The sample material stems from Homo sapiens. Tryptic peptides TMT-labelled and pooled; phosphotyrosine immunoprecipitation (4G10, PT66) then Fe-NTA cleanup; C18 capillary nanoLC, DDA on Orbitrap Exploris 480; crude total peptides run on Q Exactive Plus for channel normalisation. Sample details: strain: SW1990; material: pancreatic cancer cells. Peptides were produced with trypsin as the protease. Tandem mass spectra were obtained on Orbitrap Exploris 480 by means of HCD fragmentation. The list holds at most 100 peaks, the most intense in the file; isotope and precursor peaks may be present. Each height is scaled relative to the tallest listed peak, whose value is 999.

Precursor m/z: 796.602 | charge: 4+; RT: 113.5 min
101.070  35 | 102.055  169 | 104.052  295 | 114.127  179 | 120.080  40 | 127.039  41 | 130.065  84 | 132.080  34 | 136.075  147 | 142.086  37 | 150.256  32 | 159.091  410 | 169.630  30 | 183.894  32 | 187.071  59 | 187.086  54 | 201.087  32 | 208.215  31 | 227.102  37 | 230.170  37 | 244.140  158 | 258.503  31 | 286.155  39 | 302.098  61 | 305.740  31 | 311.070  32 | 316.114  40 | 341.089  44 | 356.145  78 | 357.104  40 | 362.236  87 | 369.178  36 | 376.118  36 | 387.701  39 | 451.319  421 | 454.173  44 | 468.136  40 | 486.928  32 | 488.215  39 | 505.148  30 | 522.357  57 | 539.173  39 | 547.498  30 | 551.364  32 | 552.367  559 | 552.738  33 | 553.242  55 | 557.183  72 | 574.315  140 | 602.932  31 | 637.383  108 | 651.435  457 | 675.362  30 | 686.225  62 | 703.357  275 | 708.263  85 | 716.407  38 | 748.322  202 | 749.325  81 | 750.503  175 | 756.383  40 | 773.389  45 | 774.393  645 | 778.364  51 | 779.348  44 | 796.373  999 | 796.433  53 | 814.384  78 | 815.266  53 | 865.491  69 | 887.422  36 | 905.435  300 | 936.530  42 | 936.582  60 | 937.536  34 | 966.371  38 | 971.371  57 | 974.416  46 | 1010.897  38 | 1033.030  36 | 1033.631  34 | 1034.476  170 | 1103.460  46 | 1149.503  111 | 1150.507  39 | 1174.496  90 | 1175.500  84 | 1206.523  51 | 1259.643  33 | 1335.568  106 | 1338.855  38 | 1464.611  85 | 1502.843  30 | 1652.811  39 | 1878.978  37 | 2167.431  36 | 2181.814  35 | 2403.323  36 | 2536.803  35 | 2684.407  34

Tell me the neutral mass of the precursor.
Neutral mass: 3182.379 Da; formula: (m/z − 1.00728) × 4.

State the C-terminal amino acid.
That is lysine (K).

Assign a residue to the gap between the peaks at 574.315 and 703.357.
Gap of 129.042 observed, consistent with residue mass 129.043 for glutamate (E).

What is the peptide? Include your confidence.
1. (+304.21)-GPDEAMEDGEEGS(+79.97)DDEAEWVVTK(+304.21) (high, 99%)

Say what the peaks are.
451.319 y1+ | 552.367 y2+ | 651.435 y3+ | 750.503 y4+ | 936.582 y5+ | 362.236 b1+ | 574.315 b3+ | 703.357 b4+ | 774.393 b5+ | 905.435 b6+ | 1034.476 b7+ | 1149.503 b8+ | 1206.523 b9+ | 1335.568 b10+ | 1464.611 b11+ | 756.383 b5-H2O+ | 887.422 b6-H2O+ | 675.362 a4+ | 187.071 int GE | 201.087 int EA | 286.155 int WV | 302.098 int EDG | 316.114 int DEA | 376.118 int MED | 102.055 imm E | 104.052 imm M | 159.091 imm W | 1150.507 b8+ M+1